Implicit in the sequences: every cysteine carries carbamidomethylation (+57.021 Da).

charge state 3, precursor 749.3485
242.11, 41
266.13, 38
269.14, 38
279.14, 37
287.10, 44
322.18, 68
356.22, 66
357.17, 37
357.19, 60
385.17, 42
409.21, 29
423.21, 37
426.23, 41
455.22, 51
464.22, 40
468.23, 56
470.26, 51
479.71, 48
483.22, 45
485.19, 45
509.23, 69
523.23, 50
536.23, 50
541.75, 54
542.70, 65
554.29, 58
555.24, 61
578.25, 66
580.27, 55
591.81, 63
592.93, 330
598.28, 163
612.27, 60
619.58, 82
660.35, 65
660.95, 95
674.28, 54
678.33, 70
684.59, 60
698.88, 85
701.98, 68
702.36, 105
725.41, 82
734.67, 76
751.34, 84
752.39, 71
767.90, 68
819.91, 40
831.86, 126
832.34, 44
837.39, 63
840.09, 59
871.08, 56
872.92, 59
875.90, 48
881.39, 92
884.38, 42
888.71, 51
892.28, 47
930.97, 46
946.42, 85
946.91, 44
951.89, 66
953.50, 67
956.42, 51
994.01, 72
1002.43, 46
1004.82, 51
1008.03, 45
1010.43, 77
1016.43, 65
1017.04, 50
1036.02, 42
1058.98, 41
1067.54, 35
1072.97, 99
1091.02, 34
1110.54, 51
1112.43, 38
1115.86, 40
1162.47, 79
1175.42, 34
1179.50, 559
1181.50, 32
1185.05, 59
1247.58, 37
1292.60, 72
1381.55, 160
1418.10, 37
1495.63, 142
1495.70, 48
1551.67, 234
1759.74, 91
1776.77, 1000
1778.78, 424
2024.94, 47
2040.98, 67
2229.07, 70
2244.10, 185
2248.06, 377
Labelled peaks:
356.22 b3
470.26 b4
598.28 internal PQGLSD
752.39 b7
831.86 y14-NH3²⁺
1010.43 y17²⁺
1067.54 b10
1162.47 y9-NH3
1179.50 y9
1381.55 y11
1551.67 y13
1759.74 y15-NH3
1776.77 y15
Peptide: ILENPQGLSDPGNYHEFCR
Confidence in the match: 0.90
Alternatives: none
Theoretical neutral mass: 2245.0222 Da | Explained intensity: 31% | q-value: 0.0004 | Organism: Mus musculus

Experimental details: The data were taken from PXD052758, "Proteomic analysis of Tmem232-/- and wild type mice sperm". Sample organism: Mus musculus. Peptides were produced with trypsin as the protease. Instrument of acquisition: timsTOF Pro. Multiply charged fragments may be listed at their singly charged m/z, since the data were charge-deconvoluted.